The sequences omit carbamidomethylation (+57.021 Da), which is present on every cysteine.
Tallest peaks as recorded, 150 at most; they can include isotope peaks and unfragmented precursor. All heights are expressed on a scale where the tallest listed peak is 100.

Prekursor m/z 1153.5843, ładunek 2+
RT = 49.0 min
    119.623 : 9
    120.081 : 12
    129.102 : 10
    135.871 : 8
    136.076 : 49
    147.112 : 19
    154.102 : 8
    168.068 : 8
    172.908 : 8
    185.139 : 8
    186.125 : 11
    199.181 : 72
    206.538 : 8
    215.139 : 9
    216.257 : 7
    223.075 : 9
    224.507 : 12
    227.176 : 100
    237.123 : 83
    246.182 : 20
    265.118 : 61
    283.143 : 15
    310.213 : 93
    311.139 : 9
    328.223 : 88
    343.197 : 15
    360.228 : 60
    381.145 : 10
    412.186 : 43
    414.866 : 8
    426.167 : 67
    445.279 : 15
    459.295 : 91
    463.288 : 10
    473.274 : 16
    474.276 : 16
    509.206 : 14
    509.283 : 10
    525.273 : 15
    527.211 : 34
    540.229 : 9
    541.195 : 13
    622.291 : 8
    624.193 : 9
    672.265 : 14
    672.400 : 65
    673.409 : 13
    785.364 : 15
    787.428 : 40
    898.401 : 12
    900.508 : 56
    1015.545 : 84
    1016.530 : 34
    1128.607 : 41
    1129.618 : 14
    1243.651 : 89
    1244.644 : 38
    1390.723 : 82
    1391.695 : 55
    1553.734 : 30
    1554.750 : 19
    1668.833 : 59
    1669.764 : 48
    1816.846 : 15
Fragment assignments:
F immonium 120.081
y1-H2O 129.102
Y immonium 136.076
y1 147.112
a2 199.181
internal IT 215.139
b2 227.176
internal TY-CO 237.123
y2 246.182
internal TY 265.118
internal YF-CO 283.143
b3-H2O 310.213
internal YF 311.139
b3 328.223
y3-NH3 343.197
y3 360.228
internal TYF 412.186
internal YFD 426.167
y4 459.295
b4-H2O 473.274
internal ITYF 525.273
internal TYFD 527.211
internal DYFD 541.195
y6 672.400
y6 M+1 673.409
y7 787.428
y8 900.508
y9 1015.545
y10 1128.607
y10 M+1 1129.618
y11 1243.651
y11 M+1 1244.644
y12 1390.723
y14 1668.833
Best candidate: LITYFDYFDIDLDNVVNVK, confident
Formula: C109H160N22O33 | Calculated monoisotopic mass: 2305.1518 Da | Explained intensity: 78% | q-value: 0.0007 | Neutral mass: 2305.154 Da | Order taken from the database: Y4-F5, D6-Y7, N14-V15

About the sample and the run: Species: Periplaneta americana. Protein cleavage by trypsin. Acquired on Q Exactive with HCD.